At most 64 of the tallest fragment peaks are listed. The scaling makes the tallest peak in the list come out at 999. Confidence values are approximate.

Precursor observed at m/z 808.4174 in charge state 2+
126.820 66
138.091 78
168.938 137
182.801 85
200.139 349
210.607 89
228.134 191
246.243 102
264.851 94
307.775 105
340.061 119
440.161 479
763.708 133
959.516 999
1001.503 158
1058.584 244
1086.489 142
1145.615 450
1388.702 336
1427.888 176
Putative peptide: NLGDASVGDDIGTLLR - strong, 90%
Calculated mass: 1614.8213 Da
Precursor mass error: -0.7 ppm
Observed mass: 1614.820 Da
Order not fixed by the main ion series: N1-L2, G3-A5, G8-R16
Ions assigned: y9 = 959.516, y10 = 1058.584, y11 = 1145.615, y14 = 1388.702, b2 = 228.134, a2 = 200.139

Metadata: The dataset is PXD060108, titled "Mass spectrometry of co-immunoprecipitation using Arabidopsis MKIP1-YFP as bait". The sample comes from Arabidopsis thaliana. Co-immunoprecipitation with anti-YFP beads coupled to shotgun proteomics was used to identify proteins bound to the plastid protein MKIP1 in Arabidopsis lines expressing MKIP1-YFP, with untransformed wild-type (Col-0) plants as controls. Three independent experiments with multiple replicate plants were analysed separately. Conditions of this sample: strain: Col-0; extract: anti-YFP co-immunoprecipitate. The protein sample was treated with trypsin for digestion. Mass spectrometer used: Q Exactive. The peak lists were processed by MaxQuant, which moves fragments of known charge to their 1+ m/z.